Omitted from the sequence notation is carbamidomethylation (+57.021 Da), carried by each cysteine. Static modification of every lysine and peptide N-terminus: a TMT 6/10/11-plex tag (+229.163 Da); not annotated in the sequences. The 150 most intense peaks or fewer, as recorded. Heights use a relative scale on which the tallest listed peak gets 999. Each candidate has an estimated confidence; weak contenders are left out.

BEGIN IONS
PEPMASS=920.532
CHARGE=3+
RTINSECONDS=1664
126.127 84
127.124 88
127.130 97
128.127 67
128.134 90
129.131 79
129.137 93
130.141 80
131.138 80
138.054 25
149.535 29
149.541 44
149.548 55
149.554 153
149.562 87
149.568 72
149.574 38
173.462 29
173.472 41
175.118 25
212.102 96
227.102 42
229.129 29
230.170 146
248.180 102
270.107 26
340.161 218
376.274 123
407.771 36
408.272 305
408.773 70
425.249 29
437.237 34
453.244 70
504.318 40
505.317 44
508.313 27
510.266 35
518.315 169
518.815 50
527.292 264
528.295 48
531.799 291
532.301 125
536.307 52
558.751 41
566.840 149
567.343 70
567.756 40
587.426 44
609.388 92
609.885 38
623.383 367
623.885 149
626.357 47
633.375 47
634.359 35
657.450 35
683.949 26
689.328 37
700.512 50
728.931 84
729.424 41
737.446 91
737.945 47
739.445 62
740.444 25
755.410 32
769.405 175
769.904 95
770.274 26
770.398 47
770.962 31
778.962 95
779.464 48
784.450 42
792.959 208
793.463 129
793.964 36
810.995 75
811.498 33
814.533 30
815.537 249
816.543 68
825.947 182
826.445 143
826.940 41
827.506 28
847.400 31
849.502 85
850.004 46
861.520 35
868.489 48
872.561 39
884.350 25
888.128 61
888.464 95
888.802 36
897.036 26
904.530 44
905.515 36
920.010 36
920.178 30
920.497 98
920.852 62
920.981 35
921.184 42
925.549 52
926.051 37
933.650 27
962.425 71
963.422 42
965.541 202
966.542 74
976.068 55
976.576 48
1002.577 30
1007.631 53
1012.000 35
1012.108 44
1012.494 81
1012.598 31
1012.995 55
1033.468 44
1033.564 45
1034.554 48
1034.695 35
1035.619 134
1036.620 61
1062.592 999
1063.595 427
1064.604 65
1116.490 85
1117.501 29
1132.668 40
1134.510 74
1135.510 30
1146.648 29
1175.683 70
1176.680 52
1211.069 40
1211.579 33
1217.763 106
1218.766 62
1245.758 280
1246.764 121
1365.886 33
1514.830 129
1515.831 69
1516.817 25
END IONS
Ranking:
- KLN[Deamidated]GYPIPNQLPPELVPPSAR (prob. 99%)
Theoretical neutral mass: 2758.5787 Da; Matched intensity: 63%; Bonds covered: 16 of 20; Observed mass: 2758.574 Da; Order not fixed by the main ion series: P8-N9, P17-A20
Explained peaks:
126.127,tag reporter
127.124,tag reporter
127.130,tag reporter
128.127,tag reporter
128.134,tag reporter
129.131,tag reporter
129.137,tag reporter
130.141,tag reporter
131.138,tag reporter
175.118,y1
212.102,internal PN
227.102,internal PE
229.129,y2-NH3
230.170,tag ion
340.161,internal PNQ
408.272,b3++
408.773,b3++ isotope
437.237,internal LPPE
453.244,internal IPNQ
510.266,y5-NH3
518.315,b5++
518.815,b5++ isotope
527.292,y5
528.295,y5 isotope
531.799,y10++
532.301,y10++ isotope
536.307,internal PPELV
566.840,b6++
567.343,b6++ isotope
587.426,b1
623.383,b7++
623.885,b7++ isotope
626.357,y6
700.512,b2
728.931,b9++
739.445,y7
740.444,y7 isotope
784.450,b10-NH3++
792.959,b10++
793.463,b10++ isotope
793.964,b10++ 2nd isotope
815.537,b3
816.543,b3 isotope
849.502,b11++
850.004,b11++ isotope
868.489,y8
872.561,b4
965.541,y9
966.542,y9 isotope
1007.631,a5
1035.619,b5
1036.620,b5 isotope
1062.592,y10
1063.595,y10 isotope
1064.604,y10 2nd isotope
1132.668,b6
1175.683,y11
1176.680,y11 isotope
1217.763,a7
1218.766,a7 isotope
1245.758,b7
1246.764,b7 isotope
1514.830,y14
1515.831,y14 isotope

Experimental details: Material from Thermochaetoides thermophila was analysed. Experimental condition: strain: CGMCC 3.17990; material: mycelium; medium: CCM medium; time: 3 days growth; temperature: 30, 50 and 55 °C mixed in one TMT set; fraction: 16. The digesting enzyme was trypsin. Recorded with HCD fragmentation (instrument: Q Exactive Plus).